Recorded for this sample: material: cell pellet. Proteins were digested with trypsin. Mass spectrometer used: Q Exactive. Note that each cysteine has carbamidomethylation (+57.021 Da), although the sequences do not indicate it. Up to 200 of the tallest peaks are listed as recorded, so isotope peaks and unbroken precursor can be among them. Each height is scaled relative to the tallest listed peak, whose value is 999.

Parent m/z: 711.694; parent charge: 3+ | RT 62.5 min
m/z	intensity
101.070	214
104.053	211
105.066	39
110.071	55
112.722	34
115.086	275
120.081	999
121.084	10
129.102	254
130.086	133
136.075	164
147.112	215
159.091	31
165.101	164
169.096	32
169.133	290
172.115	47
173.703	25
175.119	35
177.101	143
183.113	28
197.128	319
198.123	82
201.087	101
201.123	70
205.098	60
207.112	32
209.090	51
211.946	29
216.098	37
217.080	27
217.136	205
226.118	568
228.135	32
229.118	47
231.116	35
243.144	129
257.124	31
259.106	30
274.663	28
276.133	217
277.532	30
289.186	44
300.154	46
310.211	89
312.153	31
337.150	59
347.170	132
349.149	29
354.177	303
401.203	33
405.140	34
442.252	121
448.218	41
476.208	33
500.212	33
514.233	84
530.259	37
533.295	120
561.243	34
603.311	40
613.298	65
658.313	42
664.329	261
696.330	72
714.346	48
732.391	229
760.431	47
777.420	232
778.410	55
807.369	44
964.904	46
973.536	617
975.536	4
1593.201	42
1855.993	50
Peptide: FQAEVTMPQQPVIMGDTIK (high)
Modifications: none
Molecular formula: C94H153N23O29S2
Calculated mass: 2132.0646 Da
Explained intensity: 50%
Cleavages seen: 9 of 18
Protein: Alpha-2-macroglobulin domain-containing protein (HMPREF9195_01660, A0AA87NR55)
Position in protein: 808-826
Measured neutral mass: 2132.060 Da
Order not fixed by the main ion series: F1-Q2, V5-M7, P8-Q10, P11-V12, G15-I18
Fragment matches:
m/z 147.112: y1
m/z 533.295: y5
m/z 664.329: y6
m/z 777.420: y7
m/z 973.536: y9
m/z 276.133: b2
m/z 347.170: b3
m/z 476.208: b4
m/z 807.369: b7
m/z 129.102: y1-H2O
m/z 130.086: y1-NH3
m/z 259.106: b2-NH3
m/z 658.313: b6-H2O
m/z 448.218: a4
m/z 300.154: int(AEV)
m/z 310.211: int(PVI)
m/z 354.177: int(PQQ)
m/z 401.203: int(AEVT)
m/z 405.140: int(MGDT)
m/z 613.298: int(PVIMGD)
m/z 101.070: immonium Q
m/z 104.053: immonium M
m/z 120.081: immonium F
m/z 121.084: immonium F isotope